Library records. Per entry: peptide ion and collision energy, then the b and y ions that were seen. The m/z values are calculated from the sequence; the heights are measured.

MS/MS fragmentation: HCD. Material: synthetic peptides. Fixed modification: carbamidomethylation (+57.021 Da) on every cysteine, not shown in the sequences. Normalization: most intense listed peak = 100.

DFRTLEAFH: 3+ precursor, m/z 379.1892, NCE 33
(156.0768,100) (y(1));
(210.1055,4) (b(3)++);
(260.6294,3) (b(4)++);
(303.1452,16) (y(2));
(374.1823,10) (y(3));
(419.2037,13) (b(3));
(437.2325,6) (y(7)++);
(503.2249,9) (y(4));
(510.7667,12) (y(8)++);
(520.2514,13) (b(4));
(616.3090,2) (y(5));
(633.3355,4) (b(5));
(762.3781,1) (b(6))

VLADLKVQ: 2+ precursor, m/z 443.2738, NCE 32
(147.0764,14) (y(1));
(213.1598,78) (b(2));
(246.1448,26) (y(2));
(374.2398,50) (y(3));
(399.2238,3) (b(4));
(487.3239,50) (y(4));
(512.3079,4) (b(5));
(602.3508,35) (y(5));
(640.4028,19) (b(6));
(673.3879,100) (y(6));
(786.4720,19) (y(7))

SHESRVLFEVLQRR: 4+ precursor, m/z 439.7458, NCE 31
(175.1190,8) (y(1));
(225.0982,23) (b(2));
(299.1406,3) (b(5)++);
(336.2192,11) (y(5)++);
(348.6748,2) (b(6)++);
(354.1408,3) (b(3));
(400.7405,3) (y(6)++);
(405.2169,3) (b(7)++);
(439.2701,40) (y(10)+++);
(459.2786,2) (y(3));
(468.2808,30) (y(11)+++);
(474.2747,11) (y(7)++);
(478.7511,3) (b(8)++);
(511.2950,100) (y(12)+++);
(530.8167,8) (y(8)++);
(543.2723,7) (b(9)++);
(556.9813,14) (y(13)+++);
(572.3627,1) (y(4));
(592.8066,1) (b(10)++);
(658.4015,2) (y(10)++)

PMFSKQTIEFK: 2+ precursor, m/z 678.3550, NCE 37
(147.1128,66) (y(1));
(229.1005,100) (b(2));
(294.1812,80) (y(2));
(376.1689,20) (b(3));
(423.2238,16) (y(3));
(447.2582,5) (y(7)++);
(463.2010,12) (b(4));
(490.7742,5) (y(8)++);
(536.3079,15) (y(4));
(564.3084,10) (y(9)++);
(591.2960,11) (b(5));
(629.8287,6) (y(10)++);
(637.3555,26) (y(5));
(719.3545,6) (b(6));
(765.4141,18) (y(6));
(820.4022,7) (b(7));
(893.5091,13) (y(7));
(933.4863,2) (b(8));
(980.5411,28) (y(8));
(1062.5288,6) (b(9));
(1127.6095,25) (y(9));
(1258.6500,9) (y(10))

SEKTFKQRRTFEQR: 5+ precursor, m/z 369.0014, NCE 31
(175.1190,20) (y(1));
(217.0819,3) (b(2));
(241.1342,2) (b(6)+++);
(303.1775,20) (y(2));
(374.2039,10) (y(8)+++);
(387.8878,3) (b(9)+++);
(416.9022,28) (y(9)+++);
(418.7223,3) (y(6)++);
(432.2201,6) (y(3));
(446.2245,2) (b(4));
(465.9250,40) (y(10)+++);
(499.6075,100) (y(11)+++);
(503.2774,9) (b(8)++);
(542.3058,11) (y(12)+++);
(579.2885,4) (y(4));
(680.3362,3) (y(5))

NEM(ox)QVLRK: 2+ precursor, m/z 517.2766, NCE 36
(147.1128,24) (y(1));
(244.0928,48) (b(2));
(303.2139,44) (y(2));
(391.1282,18) (b(3));
(395.7338,21) (y(6)++);
(416.2980,66) (y(3));
(460.2551,21) (y(7)++);
(515.3664,69) (y(4));
(643.4250,100) (y(5));
(790.4604,49) (y(6))

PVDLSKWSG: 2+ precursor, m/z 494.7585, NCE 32
(163.0713,28) (y(2));
(197.1284,86) (b(2));
(312.1554,100) (b(3));
(349.1506,22) (y(3));
(413.7265,16) (b(7)++);
(425.2395,19) (b(4));
(457.2425,9) (b(8)++);
(477.2456,44) (y(4));
(512.2715,19) (b(5));
(564.2776,46) (y(5));
(640.3665,20) (b(6));
(677.3617,28) (y(6));
(792.3887,93) (y(7));
(891.4570,42) (y(8))

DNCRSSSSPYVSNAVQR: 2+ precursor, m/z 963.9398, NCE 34
(175.1190,99) (y(1));
(230.0771,16) (b(2));
(303.1775,17) (y(2));
(402.2459,15) (y(3));
(473.2831,16) (y(4));
(496.1985,13) (b(9)++);
(546.2089,23) (b(4));
(577.7302,12) (b(10)++);
(587.3260,11) (y(5));
(674.3580,45) (y(6));
(763.3204,9) (b(14)++);
(773.4265,24) (y(7));
(894.3370,35) (b(8));
(906.4263,100) (y(16)++);
(936.4897,9) (y(8))

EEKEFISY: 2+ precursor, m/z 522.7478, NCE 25
(182.0812,61) (y(1));
(259.0925,2) (b(2));
(269.1132,100) (y(2));
(382.1973,2) (y(3));
(387.1874,1) (b(3));
(432.2109,1) (b(7)++);
(516.2300,2) (b(4));
(663.2985,6) (b(5));
(776.3825,17) (b(6));
(786.4033,7) (y(6));
(863.4146,8) (b(7));
(915.4458,1) (y(7))